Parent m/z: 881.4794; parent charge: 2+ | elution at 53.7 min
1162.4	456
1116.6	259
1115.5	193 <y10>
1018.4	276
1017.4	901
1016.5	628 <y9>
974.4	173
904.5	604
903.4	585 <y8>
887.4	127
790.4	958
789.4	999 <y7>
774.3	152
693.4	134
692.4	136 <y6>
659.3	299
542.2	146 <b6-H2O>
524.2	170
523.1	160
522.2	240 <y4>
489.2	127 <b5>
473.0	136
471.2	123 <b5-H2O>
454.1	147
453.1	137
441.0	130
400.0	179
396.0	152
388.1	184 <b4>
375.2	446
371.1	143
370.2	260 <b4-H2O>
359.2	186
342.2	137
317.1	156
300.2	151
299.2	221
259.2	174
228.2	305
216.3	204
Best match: TASQTASVLNPGLSLFR
How sure: 99%
Modified residues: none
Share of listed intensity explained: 32%
Bond coverage: 8 of 16
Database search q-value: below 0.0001
Protein match: Uncharacterized protein YtlQ (ytlQ, O34471)
Location: 201-217
Neutral mass: 1760.944 Da
Order not fixed by the main ion series: T1-Q4, A6-S7, G12-L13, S14-R17

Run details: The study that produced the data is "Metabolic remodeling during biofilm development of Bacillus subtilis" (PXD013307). Sample: Bacillus subtilis subsp. subtilis NCIB 3610 = ATCC 6051 = DSM 10. The sample: strain: NCIB 3610; material: pellicle biofilm cells; time: 32 h. The protease here was trypsin. The data were collected using HCD fragmentation. Fragment masses are of low resolution, good to about 0.5 m/z.